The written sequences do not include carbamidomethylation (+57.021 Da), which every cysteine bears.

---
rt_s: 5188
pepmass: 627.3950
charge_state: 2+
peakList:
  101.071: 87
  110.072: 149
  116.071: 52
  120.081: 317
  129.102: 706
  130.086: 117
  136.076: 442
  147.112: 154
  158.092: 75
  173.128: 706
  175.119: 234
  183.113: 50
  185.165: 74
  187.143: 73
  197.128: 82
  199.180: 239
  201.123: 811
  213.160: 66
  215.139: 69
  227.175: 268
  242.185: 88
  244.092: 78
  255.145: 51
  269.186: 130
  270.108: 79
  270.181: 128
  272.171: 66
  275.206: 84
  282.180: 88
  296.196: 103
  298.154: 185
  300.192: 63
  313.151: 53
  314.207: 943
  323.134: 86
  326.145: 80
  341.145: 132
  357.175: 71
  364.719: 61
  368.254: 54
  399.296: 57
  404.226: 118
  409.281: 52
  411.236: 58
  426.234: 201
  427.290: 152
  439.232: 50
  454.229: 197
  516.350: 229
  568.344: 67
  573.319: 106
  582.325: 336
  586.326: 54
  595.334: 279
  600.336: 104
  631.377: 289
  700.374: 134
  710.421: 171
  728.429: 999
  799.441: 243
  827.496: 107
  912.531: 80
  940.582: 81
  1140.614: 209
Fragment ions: 147.112 -> y1; 275.206 -> y2; 516.350 -> y5; 631.377 -> y6; 728.429 -> y7; 364.719 -> y7²⁺; 827.496 -> y8; 940.582 -> y9; 201.123 -> b2; 314.207 -> b3; 427.290 -> b4; 129.102 -> y1-H2O; 130.086 -> y1-NH3; 183.113 -> b2-H2O; 296.196 -> b3-H2O; 409.281 -> b4-H2O; 173.128 -> a2; 399.296 -> a4; 185.165 -> int(LV-CO); 197.128 -> int(VP); 199.180 -> int(LL-CO); 213.160 -> int(LV); 227.175 -> int(LL); 242.185 -> int(LK); 244.092 -> int(N[Deamidated]GA); 270.108 -> int(PN[Deamidated]G); 341.145 -> int(PN[Deamidated]GA); 357.175 -> int(N[Deamidated]GAL); 454.229 -> int(PN[Deamidated]GAL); 582.325 -> int(PN[Deamidated]GALK)
Proposed sequence: SLLLVPN[Deamidated]GALKK (0.99)
PTMs: deamidation on N7 | Monoisotopic mass: 1252.7755 Da | Source protein: COMM domain-containing protein 7 (COMMD7, Q86VX2) | Residues: 74-85 | Organism: Homo sapiens | Stretches of unproven order: S1-L2, G8-L10

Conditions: Sample: Homo sapiens. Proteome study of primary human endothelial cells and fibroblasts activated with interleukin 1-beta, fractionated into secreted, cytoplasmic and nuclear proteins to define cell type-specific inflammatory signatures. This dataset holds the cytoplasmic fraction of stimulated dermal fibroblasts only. Cells stimulated with interleukin 1-beta, fractionated into cytoplasmic protein fraction, digested for bottom-up proteomics; data-dependent acquisition on a Q Exactive orbitrap, MaxQuant label-free quantification. Recorded for this sample: material: primary fibroblasts; treatment: interleukin 1-beta; extract: cytoplasmic fraction; method: Q Exactive, data-dependent, label-free. The digestion used trypsin. The data were collected using HCD fragmentation.